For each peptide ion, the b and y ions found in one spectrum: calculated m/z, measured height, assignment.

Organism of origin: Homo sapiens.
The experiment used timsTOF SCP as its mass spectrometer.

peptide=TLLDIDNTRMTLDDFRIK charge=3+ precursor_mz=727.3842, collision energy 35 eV
328.223 <46> = b3 / 443.250 <49> = b4 / 563.366 <43> = y4
671.361 <88> = b6 / 793.420 <60> = y6 / 812.909 <95> = y13²⁺
869.451 <71> = y14²⁺ / 926.965 <71> = y15²⁺ / 983.507 <100> = y16²⁺

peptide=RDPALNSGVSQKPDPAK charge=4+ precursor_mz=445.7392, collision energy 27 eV
272.135 <33> = b2 / 315.203 <58> = y3 / 369.188 <64> = b3
377.696 <80> = b7²⁺ / 430.230 <54> = y4 / 435.738 <90> = y8²⁺
440.225 <100> = b4 / 513.783 <49> = y10²⁺ / 527.282 <49> = y5
553.309 <96> = b5 / 557.299 <5> = y11²⁺ / 655.377 <26> = y6
667.352 <28> = b6 / 870.468 <44> = y8

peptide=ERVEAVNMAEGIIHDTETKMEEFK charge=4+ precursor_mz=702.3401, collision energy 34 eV
286.151 <11> = b2 / 293.153 <11> = b5²⁺ / 294.181 <16> = y2
342.687 <19> = b6²⁺ / 385.219 <7> = b3 / 399.709 <36> = b7²⁺
406.205 <1> = y6²⁺ / 423.224 <14> = y3 / 456.728 <11> = y7²⁺
465.229 <33> = b8²⁺ / 500.748 <15> = b9²⁺ / 514.262 <36> = b4
552.266 <14> = y4 / 565.269 <6> = b10²⁺ / 571.774 <9> = y9²⁺
585.299 <100> = b5 / 593.780 <17> = b11²⁺ / 629.287 <8> = y10²⁺
650.322 <12> = b12²⁺ / 683.307 <21> = y5 / 684.367 <77> = b6
697.816 <33> = y11²⁺ / 754.359 <29> = y12²⁺ / 798.410 <96> = b7
810.901 <19> = y13²⁺ / 811.402 <13> = y6 / 832.907 <8> = b15²⁺
839.411 <49> = y14²⁺ / 883.431 <10> = b16²⁺ / 903.933 <36> = y15²⁺
912.450 <10> = y7 / 929.451 <23> = b8 / 939.451 <36> = y16²⁺
947.952 <4> = b17²⁺ / 998.476 <9> = b18²⁺ / 1000.488 <11> = b9
1004.971 <12> = y17²⁺ / 1041.492 <8> = y8 / 1061.993 <1> = y18²⁺
1062.523 <9> = b19²⁺ / 1129.531 <9> = b10 / 1142.540 <10> = y9
1186.552 <10> = b11 / 1257.567 <1> = y10 / 1394.626 <4> = y11
1412.720 <4> = b13

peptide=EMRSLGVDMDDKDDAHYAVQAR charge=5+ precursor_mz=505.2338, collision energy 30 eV
417.191 <74> = b3 / 473.283 <77> = y4 / 544.320 <69> = y5
637.318 <100> = y11²⁺ / 674.329 <32> = b6 / 707.383 <68> = y6
752.345 <52> = y13²⁺ / 817.865 <72> = y14²⁺ / 844.442 <52> = y7
875.378 <43> = y15²⁺

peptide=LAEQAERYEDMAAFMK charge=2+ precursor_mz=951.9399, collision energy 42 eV
278.153 <72> = y2 / 425.222 <46> = y3 / 496.259 <69> = y4
698.336 <100> = y6 / 798.410 <61> = b7 / 813.363 <69> = y7
1407.621 <37> = b12

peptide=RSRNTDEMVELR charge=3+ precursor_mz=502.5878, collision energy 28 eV
257.646 <12> = b4²⁺ / 288.203 <26> = y2 / 365.683 <42> = b6²⁺
417.246 <44> = y3 / 430.204 <53> = b7²⁺ / 495.725 <31> = b8²⁺
514.284 <9> = b4 / 516.314 <15> = y4 / 545.259 <25> = b9²⁺
609.780 <100> = b10²⁺ / 615.332 <12> = b5 / 631.812 <27> = y10²⁺
647.354 <17> = y5 / 666.322 <4> = b11²⁺ / 675.328 <13> = y11²⁺
776.397 <18> = y6 / 891.424 <19> = y7 / 990.442 <7> = b8
992.472 <20> = y8 / 1218.553 <11> = b10

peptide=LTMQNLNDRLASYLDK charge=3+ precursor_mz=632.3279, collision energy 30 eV
215.139 <47> = b2 / 375.224 <55> = y3 / 474.238 <40> = b4
538.287 <33> = y4 / 625.319 <42> = y5 / 654.351 <77> = y11²⁺
696.356 <44> = y6 / 711.373 <88> = y12²⁺ / 760.880 <44> = b13²⁺
775.402 <72> = y13²⁺ / 815.408 <24> = b7 / 840.922 <100> = y14²⁺
891.446 <73> = y15²⁺ / 965.541 <33> = y8 / 1307.695 <35> = y11

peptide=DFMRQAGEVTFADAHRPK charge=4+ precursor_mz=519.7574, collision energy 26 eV
244.166 <38> = y2 / 263.103 <34> = b2 / 269.166 <46> = y4²⁺
339.655 <46> = b5²⁺ / 362.198 <44> = y6²⁺ / 375.174 <22> = b6²⁺
397.717 <22> = y7²⁺ / 400.267 <14> = y3 / 468.206 <30> = b8²⁺
471.251 <60> = y8²⁺ / 521.775 <100> = y9²⁺ / 537.326 <19> = y4
550.244 <57> = b4 / 571.309 <38> = y10²⁺ / 608.363 <32> = y5
635.831 <32> = y11²⁺ / 664.341 <31> = y12²⁺ / 678.303 <25> = b5
723.390 <23> = y6 / 749.340 <26> = b6 / 794.427 <20> = y7
806.361 <14> = b7 / 935.404 <17> = b8 / 941.495 <11> = y8
1034.472 <20> = b9 / 1042.543 <16> = y9